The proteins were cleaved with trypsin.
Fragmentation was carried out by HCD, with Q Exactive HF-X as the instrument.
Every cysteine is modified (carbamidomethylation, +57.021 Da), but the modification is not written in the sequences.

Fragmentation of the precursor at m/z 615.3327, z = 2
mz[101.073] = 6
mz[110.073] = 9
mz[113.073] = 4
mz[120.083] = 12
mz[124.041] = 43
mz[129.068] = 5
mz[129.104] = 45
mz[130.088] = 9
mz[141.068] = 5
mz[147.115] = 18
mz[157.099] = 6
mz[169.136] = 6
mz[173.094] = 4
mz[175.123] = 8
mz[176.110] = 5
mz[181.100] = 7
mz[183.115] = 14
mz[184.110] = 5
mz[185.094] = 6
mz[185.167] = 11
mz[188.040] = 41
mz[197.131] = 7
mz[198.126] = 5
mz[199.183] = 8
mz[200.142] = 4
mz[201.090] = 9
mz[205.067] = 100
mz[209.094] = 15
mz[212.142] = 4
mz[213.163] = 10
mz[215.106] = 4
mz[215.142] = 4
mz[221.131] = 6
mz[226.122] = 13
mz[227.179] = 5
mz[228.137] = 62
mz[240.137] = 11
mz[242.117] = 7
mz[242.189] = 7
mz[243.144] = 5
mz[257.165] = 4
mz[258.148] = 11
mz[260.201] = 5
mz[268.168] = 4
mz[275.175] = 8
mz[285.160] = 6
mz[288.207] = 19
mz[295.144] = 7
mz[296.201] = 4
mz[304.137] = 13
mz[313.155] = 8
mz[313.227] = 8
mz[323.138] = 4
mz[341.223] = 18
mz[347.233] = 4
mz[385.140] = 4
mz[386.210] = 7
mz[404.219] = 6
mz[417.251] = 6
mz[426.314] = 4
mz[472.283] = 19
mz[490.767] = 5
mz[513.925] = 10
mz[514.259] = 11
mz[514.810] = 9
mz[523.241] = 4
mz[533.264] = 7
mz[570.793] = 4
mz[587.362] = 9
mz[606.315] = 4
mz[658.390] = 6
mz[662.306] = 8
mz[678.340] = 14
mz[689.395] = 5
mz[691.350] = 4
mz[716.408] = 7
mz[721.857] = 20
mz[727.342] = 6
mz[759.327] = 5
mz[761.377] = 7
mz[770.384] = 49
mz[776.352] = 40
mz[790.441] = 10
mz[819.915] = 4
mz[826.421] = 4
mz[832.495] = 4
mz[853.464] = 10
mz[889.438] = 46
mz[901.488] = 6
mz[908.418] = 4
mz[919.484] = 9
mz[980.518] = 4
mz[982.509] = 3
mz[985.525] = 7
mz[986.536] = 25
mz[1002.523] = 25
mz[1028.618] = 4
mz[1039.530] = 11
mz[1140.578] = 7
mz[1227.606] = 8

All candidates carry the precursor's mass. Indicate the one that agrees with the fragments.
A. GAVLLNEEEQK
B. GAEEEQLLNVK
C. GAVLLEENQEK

Selected: A, GAVLLNEEEQK. The b and y ions that match come to 11 for A, 2 for B and 9 for C.

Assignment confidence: near certain, 99%
Interpreted peaks: 101.073 is a2, 129.068 is b2, 129.104 is y1-H2O, 130.088 is y1-NH3, 147.115 is y1, 200.142 is a3, 228.137 is b3, 257.165 is y2-H2O, 258.148 is y2-NH3, 275.175 is y2, 313.227 is a4, 341.223 is b4, 386.210 is y3-H2O, 404.219 is y3, 533.264 is y4, 662.306 is y5, 759.327 is y6-NH3, 776.352 is y6, 889.438 is y7, 1002.523 is y8
Likely interfering peptide: GM(+15.99)VPSGASTGEHEAVELR, 3+, precursor 614.97. Ions: 175.123 is y1, 205.067 is b2, 288.207 is y2, 304.137 is b3, 417.251 is y3, 587.362 is y5, 716.408 is y6, 853.464 is y7, 982.509 is y8, 1039.530 is y9, 1140.578 is y10, 1227.606 is y11